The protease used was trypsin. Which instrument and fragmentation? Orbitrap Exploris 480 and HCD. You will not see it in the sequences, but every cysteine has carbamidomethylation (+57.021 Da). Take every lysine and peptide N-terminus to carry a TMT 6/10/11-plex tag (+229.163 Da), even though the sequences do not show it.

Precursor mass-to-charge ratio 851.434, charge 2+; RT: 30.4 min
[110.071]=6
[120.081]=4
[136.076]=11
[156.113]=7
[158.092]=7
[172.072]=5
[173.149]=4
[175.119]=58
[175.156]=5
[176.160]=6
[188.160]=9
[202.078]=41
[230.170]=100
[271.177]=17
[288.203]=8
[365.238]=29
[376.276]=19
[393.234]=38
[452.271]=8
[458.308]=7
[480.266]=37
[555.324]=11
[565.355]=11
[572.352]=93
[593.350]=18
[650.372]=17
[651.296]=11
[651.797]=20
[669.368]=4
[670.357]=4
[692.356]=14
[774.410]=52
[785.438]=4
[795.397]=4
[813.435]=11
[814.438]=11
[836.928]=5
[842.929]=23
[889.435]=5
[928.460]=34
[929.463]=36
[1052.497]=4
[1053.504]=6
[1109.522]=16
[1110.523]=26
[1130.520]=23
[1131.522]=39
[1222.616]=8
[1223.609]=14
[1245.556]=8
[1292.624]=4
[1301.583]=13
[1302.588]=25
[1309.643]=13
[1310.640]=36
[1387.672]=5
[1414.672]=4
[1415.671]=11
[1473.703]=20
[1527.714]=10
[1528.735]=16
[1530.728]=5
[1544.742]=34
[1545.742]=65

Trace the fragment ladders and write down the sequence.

The neutral mass of the precursor (m/z 851.434, 2+) is 1700.853 Da.

y series from the C-terminal end, starting value H2O + H+ (19.018):
y1 175.119: +156.101 = R
y2 288.203: +113.084 = L/I
y4 458.308: +170.105 = a gap that may be A + V, or G + L/I (this step gives no order)
y5 572.352: +114.044 = N
y7 774.410: +202.058 = a gap that may be A + M, or D + S (this step gives no order)
y8 889.435: +115.025 = D
y9 1052.497: +163.062 = Y
y10 1109.522: +57.025 = G
y11 1222.616: +113.094 = L/I
y12 1309.643: +87.027 = S
MH+ minus the last y ion: 392.22 = Y with the terminal +229.16

With a proton (1.007) as the starting point, the b ladder from the N-terminus reads:
b1 393.234: +392.227 = Y with the terminal +229.16
b2 480.266: +87.032 = S
b3 593.350: +113.084 = L/I
b4 650.372: +57.022 = G
b5 813.435: +163.063 = Y
b6 928.460: +115.025 = D
b8 1130.520: +202.060 = a gap that may be A + M, or D + S (this step gives no order)
b10 1301.583: +171.063 = a gap that may be G + N (this step gives no order)
b11 1414.672: +113.089 = L/I
Taking water and the last b ion from MH+ leaves 269.18 = a gap that may be L/I + R (this step gives no order)

From b 1301.583, y 458.308 and the neutral mass: 57.02 = G

What the steps support is YSLGYD[gap 202.060]NGLLR; they leave the rest open. Leu and Ile weigh the same, so both are written L.

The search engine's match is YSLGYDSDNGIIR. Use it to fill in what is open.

- SD: calculated 202.059, observed 202.060
Calculated mass 1700.857 Da; observed 1700.853 Da.

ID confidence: firm, 99%
Assigned peaks: 136.076 imm(Y); 158.092 y1-NH3; 172.072 NG internal; 175.119 y1; 230.170 whole tag; 271.177 y2-NH3; 288.203 y2; 365.238 a1; 393.234 b1; 452.271 a2; 458.308 y4; 480.266 b2; 555.324 y5-NH3; 565.355 a3; 572.352 y5; 593.350 b3; 650.372 b4; 669.368 y6-H2O; 670.357 y6-NH3; 774.410 y7; 785.438 a5; 813.435 b5; 814.438 b5 iso1; 842.929 precursor-NH3²⁺; 889.435 y8; 928.460 b6; 929.463 b6 iso1; 1052.497 y9; 1109.522 y10; 1130.520 b8; 1222.616 y11; 1301.583 b10; 1309.643 y12; 1414.672 b11